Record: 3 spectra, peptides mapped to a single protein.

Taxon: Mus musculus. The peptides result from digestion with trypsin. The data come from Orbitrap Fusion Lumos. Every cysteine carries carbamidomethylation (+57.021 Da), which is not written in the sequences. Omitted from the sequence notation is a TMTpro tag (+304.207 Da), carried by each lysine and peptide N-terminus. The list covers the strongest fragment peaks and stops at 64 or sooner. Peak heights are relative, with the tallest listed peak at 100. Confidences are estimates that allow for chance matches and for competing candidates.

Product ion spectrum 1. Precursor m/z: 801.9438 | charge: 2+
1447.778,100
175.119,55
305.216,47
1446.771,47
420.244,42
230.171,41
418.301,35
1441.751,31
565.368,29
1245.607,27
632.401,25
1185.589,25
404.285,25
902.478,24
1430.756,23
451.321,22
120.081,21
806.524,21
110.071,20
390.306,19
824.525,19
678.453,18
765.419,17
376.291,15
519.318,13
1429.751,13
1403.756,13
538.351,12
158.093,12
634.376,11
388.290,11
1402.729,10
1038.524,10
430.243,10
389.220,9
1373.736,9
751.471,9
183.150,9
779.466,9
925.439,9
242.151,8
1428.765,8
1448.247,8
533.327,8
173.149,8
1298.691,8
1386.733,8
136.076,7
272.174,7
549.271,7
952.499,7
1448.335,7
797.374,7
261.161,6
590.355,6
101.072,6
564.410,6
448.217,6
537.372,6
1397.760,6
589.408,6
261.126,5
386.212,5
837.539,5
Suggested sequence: LFLQFTTGTDR (90%)
Fragment ions: 175.119 y(1)+, 448.217 y(4)+, 549.271 y(5)+, 797.374 y(7)+, 925.439 y(8)+, 1038.524 y(9)+, 1185.589 y(10)+, 418.301 b(1)+, 565.368 b(2)+, 678.453 b(3)+, 806.524 b(4)+, 1428.765 b(10)+, 158.093 y(1)-NH3+, 390.306 a(1)+, 537.372 a(2)+, 389.220 internal-FLQ, 101.072 imm(Q), 120.081 imm(F), 305.216 tag ion

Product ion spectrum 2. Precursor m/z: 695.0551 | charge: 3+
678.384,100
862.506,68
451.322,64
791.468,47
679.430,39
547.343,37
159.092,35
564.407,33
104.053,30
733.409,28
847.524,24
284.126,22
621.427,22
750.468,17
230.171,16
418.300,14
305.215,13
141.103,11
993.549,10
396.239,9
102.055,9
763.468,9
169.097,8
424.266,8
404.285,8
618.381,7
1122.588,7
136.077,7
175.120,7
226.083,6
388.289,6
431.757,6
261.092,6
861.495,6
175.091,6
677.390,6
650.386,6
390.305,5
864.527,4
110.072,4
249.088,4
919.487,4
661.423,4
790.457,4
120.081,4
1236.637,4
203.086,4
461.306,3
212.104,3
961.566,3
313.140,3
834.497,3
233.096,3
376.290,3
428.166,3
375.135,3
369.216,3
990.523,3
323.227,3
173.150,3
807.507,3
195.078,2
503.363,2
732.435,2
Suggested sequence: LEMIAMENPADLK (99%)
Fragment ions: 451.322 y(1)+, 564.407 y(2)+, 679.430 y(3)+, 750.468 y(4)+, 847.524 y(5)+, 424.266 y(5)++, 961.566 y(6)+, 418.300 b(1)+, 547.343 b(2)+, 678.384 b(3)+, 791.468 b(4)+, 862.506 b(5)+, 993.549 b(6)+, 1122.588 b(7)+, 1236.637 b(8)+, 661.423 y(3)-H2O+, 390.305 a(1)+, 650.386 a(3)+, 763.468 a(4)+, 141.103 internal-PA-CO, 169.097 internal-PA, 175.091 internal-AM-CO, 203.086 internal-AM, 212.104 internal-NP, 233.096 internal-EM-CO, 261.092 internal-EM, 284.126 internal-PAD, 375.135 internal-MEN, 102.055 imm(E), 104.053 imm(M), 305.215 tag ion

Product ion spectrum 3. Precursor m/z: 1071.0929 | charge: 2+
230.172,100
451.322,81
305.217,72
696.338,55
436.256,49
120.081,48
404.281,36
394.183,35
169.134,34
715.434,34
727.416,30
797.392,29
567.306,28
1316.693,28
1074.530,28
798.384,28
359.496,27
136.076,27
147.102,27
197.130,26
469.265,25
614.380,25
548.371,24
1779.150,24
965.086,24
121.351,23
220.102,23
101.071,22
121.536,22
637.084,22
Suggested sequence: MMETFQQLITYK (99%)
Fragment ions: 451.322 y(1)+, 614.380 y(2)+, 715.434 y(3)+, 436.256 b(1)+, 567.306 b(2)+, 696.338 b(3)+, 797.392 b(4)+, 101.071 imm(Q), 120.081 imm(F), 136.076 imm(Y), 305.217 tag ion

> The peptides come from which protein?
Ubiquitin-protein ligase E3A (Ube3a, O08759).

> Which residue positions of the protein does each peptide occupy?
MMETFQQLITYK (334-345), LEMIAMENPADLK (535-547), LFLQFTTGTDR (799-809).

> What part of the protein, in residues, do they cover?
36 of 870 residues, which is 4%.